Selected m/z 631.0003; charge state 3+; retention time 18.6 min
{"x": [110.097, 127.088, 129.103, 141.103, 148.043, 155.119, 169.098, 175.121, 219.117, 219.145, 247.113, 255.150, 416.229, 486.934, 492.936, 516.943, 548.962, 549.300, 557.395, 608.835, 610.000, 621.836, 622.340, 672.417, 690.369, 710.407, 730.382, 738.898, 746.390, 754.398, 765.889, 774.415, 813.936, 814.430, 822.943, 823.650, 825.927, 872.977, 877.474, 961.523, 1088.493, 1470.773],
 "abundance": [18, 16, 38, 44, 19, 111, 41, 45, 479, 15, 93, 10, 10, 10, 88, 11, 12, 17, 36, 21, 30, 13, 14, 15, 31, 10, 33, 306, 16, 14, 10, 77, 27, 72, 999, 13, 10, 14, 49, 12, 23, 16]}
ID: M[+15.9949]VPAPYSEAKEDLIRR [secure, 99%]
Molecular formula: C82H135N23O26S; Explained intensity: 80%; Backbone bonds with an ion: 8 of 15; Source protein: Metal-sensitive transcriptional repressor (DEACI_2380, A0A8S0VX91); Stretches of unproven order: M1-V2, S7-E11, L13-R15
Peak labels: 175.121 y1 +R, 557.395 y4 +LIR, 672.417 y5 +D, 608.835 y10^2, 690.369 y11^2 +Y, 738.898 y12^2 +P, 774.415 y13^2 +A, 822.943 y14^2 +P, 548.962 y14^3, 247.113 b2 +M[+15.9949]V, 730.382 y12-17^2, 813.936 y14-18^2, 814.430 y14-17^2, 219.117 a2, 141.103 int. PA-28, 169.098 int. PA, 549.300 y14^3 iso1

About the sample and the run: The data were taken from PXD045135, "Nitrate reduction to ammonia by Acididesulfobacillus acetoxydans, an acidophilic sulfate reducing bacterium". This sample is of Acididesulfobacillus acetoxydans origin. Proteins were digested with trypsin. Peptides were fragmented with HCD and the spectra were recorded on Orbitrap Exploris 480.